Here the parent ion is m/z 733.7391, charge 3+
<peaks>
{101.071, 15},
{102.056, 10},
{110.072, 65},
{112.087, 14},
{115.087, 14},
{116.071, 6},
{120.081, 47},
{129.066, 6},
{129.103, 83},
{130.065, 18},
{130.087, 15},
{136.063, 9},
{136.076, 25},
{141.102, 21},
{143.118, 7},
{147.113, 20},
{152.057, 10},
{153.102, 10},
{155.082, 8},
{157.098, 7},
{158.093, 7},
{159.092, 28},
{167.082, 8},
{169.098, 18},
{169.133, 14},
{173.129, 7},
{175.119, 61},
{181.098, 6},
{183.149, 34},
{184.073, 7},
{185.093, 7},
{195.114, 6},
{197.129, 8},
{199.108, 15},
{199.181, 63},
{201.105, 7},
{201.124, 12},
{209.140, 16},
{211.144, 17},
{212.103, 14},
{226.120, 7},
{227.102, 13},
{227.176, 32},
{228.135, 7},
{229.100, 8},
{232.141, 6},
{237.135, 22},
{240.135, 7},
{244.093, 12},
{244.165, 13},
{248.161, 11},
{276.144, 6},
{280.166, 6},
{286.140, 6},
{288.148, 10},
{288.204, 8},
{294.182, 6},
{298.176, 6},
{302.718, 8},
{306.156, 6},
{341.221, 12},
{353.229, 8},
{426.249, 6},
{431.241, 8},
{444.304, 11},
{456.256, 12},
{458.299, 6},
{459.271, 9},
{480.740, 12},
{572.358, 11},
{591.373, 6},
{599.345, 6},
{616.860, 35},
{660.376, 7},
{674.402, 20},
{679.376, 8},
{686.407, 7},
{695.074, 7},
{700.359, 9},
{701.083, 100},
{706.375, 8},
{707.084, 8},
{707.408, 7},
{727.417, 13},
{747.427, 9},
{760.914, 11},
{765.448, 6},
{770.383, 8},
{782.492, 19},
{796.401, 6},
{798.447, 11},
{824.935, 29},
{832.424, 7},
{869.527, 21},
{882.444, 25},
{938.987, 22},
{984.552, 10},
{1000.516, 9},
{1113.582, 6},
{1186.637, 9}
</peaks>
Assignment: RLS[+79.9663]RLPPLTTDSPLIVQGR, 99%
Mods: phosphorylation on S3 | Molecular formula: C93H164N29O30P | Protein: Cell cycle inhibitor Nif1 (NCU08606, V5IRB8) | Neutral mass: 2198.195 Da
Labelled peaks:
| m/z | ion |
|---|---|
| 175.119 | y1+ |
| 232.141 | y2+ |
| 459.271 | y4+ |
| 572.358 | y5+ |
| 782.492 | y7+ |
| 869.527 | y8+ |
| 984.552 | y9+ |
| 1186.637 | y11+ |
| 747.427 | y14++ |
| 706.375 | b5+ |
| 158.093 | y1-NH3+ |
| 765.448 | y7-NH3+ |
| 248.161 | b4-H3PO4++ |
| 288.148 | b4-H2O++ |
| 353.229 | b6-H3PO4++ |
| 458.299 | b8-H3PO4++ |
| 616.860 | b11-H3PO4++ |
| 660.376 | b12-H3PO4++ |
| 700.359 | b12-H2O++ |
| 701.083 | p-H3PO4+++ |
| 280.166 | int. SPL-H2O |
| 298.176 | int. SPL |
| 341.221 | int. IVQ |
| 101.071 | immonium Q |
| 112.087 | immonium R-NH3 |

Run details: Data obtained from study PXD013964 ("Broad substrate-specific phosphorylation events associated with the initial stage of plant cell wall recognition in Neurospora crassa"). Source organism: Neurospora crassa. Sample conditions: strain: FGSC 2489; genotype: wild type; medium: Vogel's salts, pre-grown on 2% sucrose; treatment: D-glucose; dose: 2 mM; time: 2 minute; extract: IMAC phosphopeptide enrichment. Digestion protease: trypsin. The experiment used Q Exactive as its mass spectrometer.